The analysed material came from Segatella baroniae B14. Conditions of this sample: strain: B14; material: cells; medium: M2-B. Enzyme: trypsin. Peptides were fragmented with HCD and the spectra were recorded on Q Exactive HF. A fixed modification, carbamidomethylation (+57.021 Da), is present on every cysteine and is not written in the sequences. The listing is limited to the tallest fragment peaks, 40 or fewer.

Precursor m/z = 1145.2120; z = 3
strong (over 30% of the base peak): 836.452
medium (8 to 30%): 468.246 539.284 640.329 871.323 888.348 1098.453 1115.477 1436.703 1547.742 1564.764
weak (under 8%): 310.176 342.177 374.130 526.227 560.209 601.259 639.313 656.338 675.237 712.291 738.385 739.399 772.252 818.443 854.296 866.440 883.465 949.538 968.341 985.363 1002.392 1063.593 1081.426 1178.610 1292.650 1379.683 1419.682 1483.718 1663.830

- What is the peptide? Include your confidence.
  SDGNWDNVNIGGSLNNLVQGSNDNIPVTAGTYK
Conf.: 99%

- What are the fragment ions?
  310.176,y2
342.177,internal-LNN
374.130,b4
468.246,y4
539.284,y5
560.209,b5
640.329,y6
675.237,b6
739.399,y7
772.252,b7-NH3
818.443,y8-H2O
836.452,y8
871.323,b8-NH3
888.348,b8
949.538,y9
985.363,b9-NH3
1002.392,b9
1098.453,b10-NH3
1115.477,b10
1178.610,y11
1292.650,y12
1379.683,y13
1419.682,y14-NH3
1436.703,y14
1547.742,y15-NH3
1564.764,y15
1663.830,y16

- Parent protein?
  Type IV secretion system putative lipoprotein virB7 (PBR_0329, D8DXY0), residues 287 to 319.

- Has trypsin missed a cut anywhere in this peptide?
  Zero.

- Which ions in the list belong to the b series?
  b4, b5, b6, b8, b9 and b10.